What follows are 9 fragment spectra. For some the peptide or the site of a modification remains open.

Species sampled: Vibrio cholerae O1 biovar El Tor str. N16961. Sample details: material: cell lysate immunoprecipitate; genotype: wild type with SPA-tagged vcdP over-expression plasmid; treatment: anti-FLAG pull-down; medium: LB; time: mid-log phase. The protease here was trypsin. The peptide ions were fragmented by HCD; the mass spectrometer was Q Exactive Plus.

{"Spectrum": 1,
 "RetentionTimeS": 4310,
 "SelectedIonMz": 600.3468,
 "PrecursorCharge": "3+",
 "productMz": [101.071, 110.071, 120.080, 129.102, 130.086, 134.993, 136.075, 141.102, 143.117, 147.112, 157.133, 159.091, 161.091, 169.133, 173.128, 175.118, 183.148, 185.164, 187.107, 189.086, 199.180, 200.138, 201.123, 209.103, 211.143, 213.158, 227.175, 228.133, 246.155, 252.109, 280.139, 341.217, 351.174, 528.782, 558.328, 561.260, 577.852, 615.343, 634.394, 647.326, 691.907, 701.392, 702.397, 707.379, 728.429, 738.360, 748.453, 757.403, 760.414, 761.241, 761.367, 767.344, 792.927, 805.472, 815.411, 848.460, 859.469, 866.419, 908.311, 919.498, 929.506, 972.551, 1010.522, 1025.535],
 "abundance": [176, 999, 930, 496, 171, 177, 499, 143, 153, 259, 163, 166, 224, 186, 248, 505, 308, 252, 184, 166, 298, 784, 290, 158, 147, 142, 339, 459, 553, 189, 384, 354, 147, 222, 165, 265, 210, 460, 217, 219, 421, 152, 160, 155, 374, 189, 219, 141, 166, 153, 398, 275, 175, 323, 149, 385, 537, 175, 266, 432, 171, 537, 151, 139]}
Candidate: TSNIDISTNRIPVLVR at M+1, strong
Protein: Paraquat-inducible protein B (VC_1754, Q9KR88)
Observed mass: 1798.019 Da (M+1 peak)
Fragment assignments:
y1+	175.118
y10++	577.852
y11++	634.394
y12++	691.907
y13++	748.453
y14++	805.472
b2+	189.086
a2+	161.091

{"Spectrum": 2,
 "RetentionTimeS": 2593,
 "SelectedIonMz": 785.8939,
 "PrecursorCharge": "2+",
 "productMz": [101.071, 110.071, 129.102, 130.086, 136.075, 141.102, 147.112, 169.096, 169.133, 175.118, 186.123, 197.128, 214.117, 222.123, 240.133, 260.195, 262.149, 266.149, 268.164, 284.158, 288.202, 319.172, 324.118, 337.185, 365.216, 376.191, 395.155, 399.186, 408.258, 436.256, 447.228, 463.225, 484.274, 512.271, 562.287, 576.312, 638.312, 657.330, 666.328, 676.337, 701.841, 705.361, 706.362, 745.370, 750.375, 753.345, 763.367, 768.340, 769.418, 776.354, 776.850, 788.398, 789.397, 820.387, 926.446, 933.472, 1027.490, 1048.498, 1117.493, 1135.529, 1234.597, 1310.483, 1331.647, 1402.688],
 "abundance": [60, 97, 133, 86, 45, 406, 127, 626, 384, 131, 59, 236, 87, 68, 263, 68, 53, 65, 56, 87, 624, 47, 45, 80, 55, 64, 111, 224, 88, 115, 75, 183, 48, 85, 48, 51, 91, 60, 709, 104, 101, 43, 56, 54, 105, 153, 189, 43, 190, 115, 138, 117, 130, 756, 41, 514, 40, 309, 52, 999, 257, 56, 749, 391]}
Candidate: APAPVSDLGSNVSGGSR, very strong
Protein: Cell division coordinator CpoB (cpoB, Q9KR13)
Observed mass: 1569.773 Da
Fragment assignments:
y1+	175.118
y2+	262.149
y3+	319.172
y4+	376.191
y5+	463.225
y6+	562.287
y7+	676.337
y8+	763.367
y9+	820.387
y10+	933.472
y11+	1048.498
y12+	1135.529
y13+	1234.597
y14+	1331.647
y14++	666.328
y15+	1402.688
y15++	701.841
y16++	750.375
b2+	169.096
b3+	240.133
b4+	337.185
b5+	436.256
b7+	638.312
y14-H2O++	657.330
b3-H2O+	222.123
a2+	141.102
a5+	408.258
internal PV-CO	169.133
internal NV-CO	186.123
internal PV	197.128
internal NV	214.117
internal PAP	266.149
internal APV	268.164
internal PVS	284.158
internal PAPV	365.216
internal PVSD	399.186
internal PVSDL	512.271

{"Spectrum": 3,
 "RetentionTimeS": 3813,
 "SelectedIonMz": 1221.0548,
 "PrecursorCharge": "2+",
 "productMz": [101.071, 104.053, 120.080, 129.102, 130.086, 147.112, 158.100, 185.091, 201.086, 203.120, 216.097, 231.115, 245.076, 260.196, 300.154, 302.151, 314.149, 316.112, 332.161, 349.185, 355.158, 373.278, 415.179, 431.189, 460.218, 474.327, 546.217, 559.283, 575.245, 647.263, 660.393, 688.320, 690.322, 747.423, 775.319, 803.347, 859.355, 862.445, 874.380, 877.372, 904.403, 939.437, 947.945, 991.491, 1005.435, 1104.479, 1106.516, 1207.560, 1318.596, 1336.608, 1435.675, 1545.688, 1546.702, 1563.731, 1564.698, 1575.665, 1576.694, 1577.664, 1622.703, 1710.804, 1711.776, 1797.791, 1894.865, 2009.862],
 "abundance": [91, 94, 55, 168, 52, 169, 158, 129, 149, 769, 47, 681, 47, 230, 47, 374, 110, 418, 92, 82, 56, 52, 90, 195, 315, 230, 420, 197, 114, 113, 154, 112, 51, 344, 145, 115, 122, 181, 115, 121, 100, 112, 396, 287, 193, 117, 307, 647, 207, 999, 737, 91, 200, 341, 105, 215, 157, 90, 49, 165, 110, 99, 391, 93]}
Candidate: MVAEDPSFQVETDEDSGETILK at M+1, very strong
Protein: Elongation factor G 2 (fusA2, Q9KPM5)
Observed mass: 2440.095 Da (M+1 peak)
Fragment assignments:
y1+	147.112
y2+	260.196
y3+	373.278
y4+	474.327
y6+	660.393
y7+	747.423
y8+	862.445
y9+	991.491
y10+	1106.516
y11+	1207.560
y12+	1336.608
y13+	1435.675
y14+	1563.731
y15+	1710.804
y17+	1894.865
y17++	947.945
b2+	231.115
b3+	302.151
b4+	431.189
b5+	546.217
b8+	877.372
b9+	1005.435
y1-H2O+	129.102
y1-NH3+	130.086
y12-H2O+	1318.596
y14-NH3+	1546.702
y17-NH3++	939.437
b8-H2O+	859.355
a2+	203.120
internal PS	185.091
internal AE	201.086
internal ED	245.076
internal VAE	300.154
internal PSF-H2O	314.149
internal AED	316.112
internal PSF	332.161
internal VAED	415.179
internal PSFQ	460.218
internal PSFQV	559.283
immonium Q	101.071
immonium M	104.053
immonium F	120.080

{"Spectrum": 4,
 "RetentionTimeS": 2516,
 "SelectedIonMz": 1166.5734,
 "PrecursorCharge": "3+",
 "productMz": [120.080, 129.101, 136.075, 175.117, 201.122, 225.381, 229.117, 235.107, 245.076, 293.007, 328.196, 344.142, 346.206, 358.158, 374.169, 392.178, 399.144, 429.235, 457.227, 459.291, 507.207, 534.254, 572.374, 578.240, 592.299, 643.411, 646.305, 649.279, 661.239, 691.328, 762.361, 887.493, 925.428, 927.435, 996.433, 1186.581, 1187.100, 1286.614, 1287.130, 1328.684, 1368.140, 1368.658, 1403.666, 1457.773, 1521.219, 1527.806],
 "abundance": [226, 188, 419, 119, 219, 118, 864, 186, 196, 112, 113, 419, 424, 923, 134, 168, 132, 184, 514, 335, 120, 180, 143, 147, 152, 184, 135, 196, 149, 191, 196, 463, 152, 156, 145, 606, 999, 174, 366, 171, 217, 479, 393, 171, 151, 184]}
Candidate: LDEVYAAYAEPDADFDALAKEQ(deam)GELEALIQAK, weak / LDEVYAAYAEPDADFDALAKEQGELEALIQAK at M+1, very weak
The 1 Da shift has two readings: isotope or deamidation.
Protein: Energy-dependent translational throttle protein EttA (ettA, Q9KU31)
Observed mass: 3496.698 Da
Fragment assignments (best match):
y3+	346.206
y4+	459.291
y5+	572.374
y6+	643.411
y13+	1457.773
y22++	1187.100
y24++	1287.130
y25++	1368.658
y28++	1521.219
b2+	229.117
b3+	358.158
b4+	457.227
b6+	691.328
b7+	762.361
b8+	925.428
y1-H2O+	129.101
y3-H2O+	328.196
a2+	201.122
a4+	429.235
internal YA	235.107
internal DE	245.076
internal DEV	344.142
internal EVY-H2O	374.169
internal EVY	392.178
internal DEVY	507.207
internal PDADFD	661.239
immonium F	120.080
immonium Y	136.075

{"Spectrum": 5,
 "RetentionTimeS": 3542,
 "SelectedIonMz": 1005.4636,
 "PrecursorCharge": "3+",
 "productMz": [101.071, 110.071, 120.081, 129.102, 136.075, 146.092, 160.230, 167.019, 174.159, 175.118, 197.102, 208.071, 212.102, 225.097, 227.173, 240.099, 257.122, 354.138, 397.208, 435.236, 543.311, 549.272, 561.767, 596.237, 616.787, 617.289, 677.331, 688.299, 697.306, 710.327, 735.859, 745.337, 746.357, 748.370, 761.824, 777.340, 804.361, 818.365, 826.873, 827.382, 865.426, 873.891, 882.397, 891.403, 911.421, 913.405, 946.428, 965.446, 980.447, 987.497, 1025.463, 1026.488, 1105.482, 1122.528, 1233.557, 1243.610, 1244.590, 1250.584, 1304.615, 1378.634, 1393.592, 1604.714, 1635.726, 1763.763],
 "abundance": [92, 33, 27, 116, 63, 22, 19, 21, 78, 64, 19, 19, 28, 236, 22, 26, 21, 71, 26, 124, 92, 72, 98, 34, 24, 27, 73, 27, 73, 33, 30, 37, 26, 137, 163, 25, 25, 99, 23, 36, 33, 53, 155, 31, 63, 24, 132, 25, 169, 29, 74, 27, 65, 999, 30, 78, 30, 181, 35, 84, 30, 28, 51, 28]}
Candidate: SHENQLRDPNSDELQQPNYAQNPYR at M+1, very strong
Protein: Ubiquinol-cytochrome c reductase iron-sulfur subunit (VC_0573, Q9KUE8)
Observed mass: 3013.369 Da (M+1 peak)
Fragment assignments:
y1+	175.118
y3+	435.236
y4+	549.272
y5+	677.331
y6+	748.370
y7+	911.421
y8+	1025.463
y9+	1122.528
y9++	561.767
y10+	1250.584
y11+	1378.634
y12++	746.357
b2+	225.097
b3+	354.138
b5+	596.237
b7+	865.426
b8+	980.447
b12+	1393.592
b12++	697.306
b13++	761.824
b14+	1635.726
b14++	818.365
b15+	1763.763
b15++	882.397
b16++	946.428
y9-NH3+	1105.482
y10-NH3+	1233.557
y10-NH3++	617.289
b12-H2O++	688.299
b15-NH3++	873.891
a2+	197.102
internal PN	212.102
internal QQ	257.122
immonium Q	101.071
immonium H	110.071
immonium Y	136.075

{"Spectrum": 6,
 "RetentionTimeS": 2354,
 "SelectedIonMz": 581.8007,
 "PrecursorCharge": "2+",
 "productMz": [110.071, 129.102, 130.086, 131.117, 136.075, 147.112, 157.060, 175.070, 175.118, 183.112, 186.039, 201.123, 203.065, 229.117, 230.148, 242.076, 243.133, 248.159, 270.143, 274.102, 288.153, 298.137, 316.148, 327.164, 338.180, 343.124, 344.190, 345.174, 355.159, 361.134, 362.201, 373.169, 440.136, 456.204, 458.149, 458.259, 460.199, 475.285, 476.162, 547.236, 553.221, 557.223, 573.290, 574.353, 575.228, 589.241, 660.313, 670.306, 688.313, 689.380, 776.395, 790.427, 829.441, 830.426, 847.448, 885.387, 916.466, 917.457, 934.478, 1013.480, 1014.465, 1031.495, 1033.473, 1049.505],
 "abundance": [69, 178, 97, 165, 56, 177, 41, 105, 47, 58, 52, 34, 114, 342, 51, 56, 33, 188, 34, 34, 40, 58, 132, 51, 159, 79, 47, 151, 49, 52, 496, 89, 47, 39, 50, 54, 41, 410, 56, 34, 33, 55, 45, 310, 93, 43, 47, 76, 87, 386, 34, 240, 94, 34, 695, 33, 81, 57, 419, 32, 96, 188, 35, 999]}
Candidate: LN(deam)SGTDVINTK, very strong
Protein: Ribosomal protein S6 modification protein-related protein (VC_2333, Q9KPN3)
Observed mass: 1161.587 Da
Fragment assignments:
y1+	147.112
y2+	248.159
y3+	362.201
y4+	475.285
y5+	574.353
y6+	689.380
y7+	790.427
y8+	847.448
y9+	934.478
y10+	1049.505
b2+	229.117
b3+	316.148
b4+	373.169
b6+	589.241
b7+	688.313
y1-H2O+	129.102
y1-NH3+	130.086
y2-H2O+	230.148
y3-H2O+	344.190
y3-NH3+	345.174
y4-NH3+	458.259
y8-H2O+	829.441
y8-NH3+	830.426
y9-H2O+	916.466
y9-NH3+	917.457
y10-H2O+	1031.495
b3-H2O+	298.137
b4-H2O+	355.159
b5-H2O+	456.204
b7-H2O+	670.306
a2+	201.123
a3+	288.153
a7+	660.313
prec-NH3++	573.290
internal N(deam)S-CO	175.070
internal N(deam)S	203.065
internal GTD	274.102
internal N(deam)SGT	361.134

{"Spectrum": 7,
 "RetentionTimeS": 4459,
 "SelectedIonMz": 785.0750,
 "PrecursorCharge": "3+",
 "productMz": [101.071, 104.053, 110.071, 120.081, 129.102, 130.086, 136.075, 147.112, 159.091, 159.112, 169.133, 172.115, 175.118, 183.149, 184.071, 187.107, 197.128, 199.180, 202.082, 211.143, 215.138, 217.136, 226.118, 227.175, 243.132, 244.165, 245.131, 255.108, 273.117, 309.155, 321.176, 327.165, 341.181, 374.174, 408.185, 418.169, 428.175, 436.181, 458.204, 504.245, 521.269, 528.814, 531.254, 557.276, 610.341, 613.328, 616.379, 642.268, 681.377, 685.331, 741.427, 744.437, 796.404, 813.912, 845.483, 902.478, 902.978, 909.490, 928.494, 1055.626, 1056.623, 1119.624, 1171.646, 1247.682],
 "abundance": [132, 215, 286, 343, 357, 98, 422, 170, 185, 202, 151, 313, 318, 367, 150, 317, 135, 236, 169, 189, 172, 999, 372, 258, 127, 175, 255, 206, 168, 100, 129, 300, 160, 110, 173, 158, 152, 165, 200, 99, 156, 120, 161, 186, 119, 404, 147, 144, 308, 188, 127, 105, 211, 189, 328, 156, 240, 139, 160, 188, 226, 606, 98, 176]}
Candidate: GGSAYLPQTMVQPLLDAGQLHR at M+1, very strong
Protein: Transcriptional regulator, LysR family (VC_A1020, Q9KKT0)
Observed mass: 2352.203 Da (M+1 peak)
Fragment assignments:
y1+	175.118
y5+	610.341
y6+	681.377
y7+	796.404
y8+	909.490
y10+	1119.624
y11+	1247.682
y16++	902.478
b3+	202.082
b4+	273.117
b5+	436.181
b3-H2O+	184.071
b4-H2O+	255.108
b5-H2O+	418.169
b6-H2O+	531.254
a5+	408.185
internal PQT-H2O	309.155
internal PQT	327.165
internal PQTM	458.204
internal PQTMV	557.276
internal PQTMVQ	685.331
immonium Q	101.071
immonium M	104.053
immonium H	110.071
immonium Y	136.075
y16++ isotope	902.978

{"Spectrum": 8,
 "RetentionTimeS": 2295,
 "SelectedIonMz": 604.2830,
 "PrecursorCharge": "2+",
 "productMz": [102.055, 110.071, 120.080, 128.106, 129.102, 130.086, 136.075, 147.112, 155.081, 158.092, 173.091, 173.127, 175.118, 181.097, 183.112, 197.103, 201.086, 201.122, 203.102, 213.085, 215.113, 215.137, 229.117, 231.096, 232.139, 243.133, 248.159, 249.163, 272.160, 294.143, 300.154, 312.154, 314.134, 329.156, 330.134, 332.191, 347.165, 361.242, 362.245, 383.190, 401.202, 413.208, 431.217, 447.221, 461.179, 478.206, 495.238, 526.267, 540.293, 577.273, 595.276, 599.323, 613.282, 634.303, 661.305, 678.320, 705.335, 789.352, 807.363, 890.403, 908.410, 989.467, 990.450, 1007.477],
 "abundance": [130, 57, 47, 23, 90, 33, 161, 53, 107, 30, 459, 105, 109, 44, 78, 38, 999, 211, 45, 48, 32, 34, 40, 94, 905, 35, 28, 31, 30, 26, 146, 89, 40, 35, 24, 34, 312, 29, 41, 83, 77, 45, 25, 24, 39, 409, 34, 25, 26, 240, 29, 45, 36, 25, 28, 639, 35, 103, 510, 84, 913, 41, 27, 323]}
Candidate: AEVTETVMN(deam)GR, very strong
Protein: Cbb3-type cytochrome c oxidase subunit (VC_1439, Q9KS22)
Observed mass: 1206.551 Da
Fragment assignments:
y1+	175.118
y2+	232.139
y3+	347.165
y4+	478.206
y5+	577.273
y6+	678.320
y7+	807.363
y8+	908.410
y9+	1007.477
b2+	201.086
b3+	300.154
b4+	401.202
y1-NH3+	158.092
y2-NH3+	215.113
y3-H2O+	329.156
y4-NH3+	461.179
y7-H2O+	789.352
y8-H2O+	890.403
y9-H2O+	989.467
y9-NH3+	990.450
y9-H2O++	495.238
b4-H2O+	383.190
b6-H2O+	613.282
a2+	173.091
a3+	272.160
prec-H2O++	595.276
internal VT-CO	173.127
internal VT-H2O	183.112
internal VT	201.122
internal TE-CO	203.102
internal TE-H2O	213.085
internal EV	229.117
internal TE	231.096
immonium E	102.055

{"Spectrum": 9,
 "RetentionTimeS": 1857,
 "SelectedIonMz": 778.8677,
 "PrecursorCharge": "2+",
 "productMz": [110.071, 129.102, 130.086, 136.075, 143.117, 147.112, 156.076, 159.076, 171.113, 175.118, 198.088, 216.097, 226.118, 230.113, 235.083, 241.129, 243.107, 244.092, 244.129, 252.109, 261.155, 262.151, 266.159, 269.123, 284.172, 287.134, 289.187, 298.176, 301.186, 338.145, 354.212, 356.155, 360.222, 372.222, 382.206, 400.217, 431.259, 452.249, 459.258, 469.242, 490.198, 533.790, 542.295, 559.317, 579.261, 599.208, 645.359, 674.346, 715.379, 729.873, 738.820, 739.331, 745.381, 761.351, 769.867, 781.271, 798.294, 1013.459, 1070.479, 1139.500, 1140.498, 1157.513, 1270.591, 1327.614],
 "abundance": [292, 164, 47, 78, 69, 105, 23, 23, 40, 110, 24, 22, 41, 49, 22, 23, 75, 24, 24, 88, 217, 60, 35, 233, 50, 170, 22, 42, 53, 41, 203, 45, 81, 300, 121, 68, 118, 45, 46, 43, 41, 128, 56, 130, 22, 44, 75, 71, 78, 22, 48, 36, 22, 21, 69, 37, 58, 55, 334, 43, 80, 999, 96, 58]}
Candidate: AGTGISGN(-nh3)GNADQAVNK, very weak / AGTGISGNGN(-nh3)ADQAVNK, very weak
Too few site-determining ions to place the modification firmly.
Observed mass: 1555.721 Da
Fragment assignments (best match):
y1+	147.112
y2+	261.155
y3+	360.222
y4+	431.259
y5+	559.317
y6+	674.346
y7+	745.381
y10+	1013.459
y11+	1070.479
y12+	1157.513
y12++	579.261
y13+	1270.591
y14+	1327.614
b3+	230.113
b4+	287.134
b5+	400.217
y1-H2O+	129.102
y1-NH3+	130.086
y2-NH3+	244.129
y5-NH3+	542.295
y12-H2O+	1139.500
b4-H2O+	269.123
b5-H2O+	382.206
b6-H2O+	469.242
a5+	372.222
prec-H2O++	769.867
internal GI-CO	143.117
internal GT	159.076
internal GI	171.113
internal GTG-H2O	198.088
internal GTG	216.097
internal GNA	243.107
internal DQ	244.092